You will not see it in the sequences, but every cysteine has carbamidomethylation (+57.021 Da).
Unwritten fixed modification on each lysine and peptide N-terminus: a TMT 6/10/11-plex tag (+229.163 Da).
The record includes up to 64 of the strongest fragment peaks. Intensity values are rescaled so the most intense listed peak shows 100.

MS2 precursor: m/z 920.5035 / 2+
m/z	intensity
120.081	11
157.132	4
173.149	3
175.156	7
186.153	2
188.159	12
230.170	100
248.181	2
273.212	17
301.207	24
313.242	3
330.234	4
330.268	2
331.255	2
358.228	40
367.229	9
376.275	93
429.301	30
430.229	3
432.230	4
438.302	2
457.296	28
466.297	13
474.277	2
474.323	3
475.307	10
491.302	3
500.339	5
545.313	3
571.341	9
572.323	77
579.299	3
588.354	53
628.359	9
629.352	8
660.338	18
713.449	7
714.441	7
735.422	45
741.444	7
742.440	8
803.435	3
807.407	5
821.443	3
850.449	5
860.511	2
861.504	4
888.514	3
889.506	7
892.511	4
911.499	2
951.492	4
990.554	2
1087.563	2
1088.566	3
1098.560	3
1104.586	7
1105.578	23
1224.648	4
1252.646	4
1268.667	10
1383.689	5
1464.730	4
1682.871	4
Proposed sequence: AGVN[Deamidated]GLFTDFPDK
Probability correct: 90%
Other candidates: nothing close
Mods: deamidation on N4 | Elemental formula: C79[13C]8H132N16[15N]2O25 | Calculated mass: 1838.9820 Da | Intensity explained: 77% | Bonds covered: 12 of 12 | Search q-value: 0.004
Interpreted peaks: 120.08 imm. F | 230.17 cleaved tag | 273.21 a1 | 301.21 b1 | 330.23 a2 | 358.23 b2 | 376.28 y1 | 429.30 a3 | 457.30 b3 | 474.28 y2-NH3 | 491.30 y2 | 572.32 b4 | 588.35 y3 | 629.35 b5 | 735.42 y4 | 742.44 b6 | 850.45 y5 | 861.50 a7 | 889.51 b7 | 911.50 precursor-H2O²⁺ | 951.49 y6 | 990.55 b8 | 1087.56 b9-H2O | 1088.57 b9-NH3 | 1098.56 y7 | 1105.58 b9 | 1224.65 a10 | 1252.65 b10 | 1268.67 y9 | 1383.69 y10 | 1464.73 b12

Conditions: The digestion used trypsin.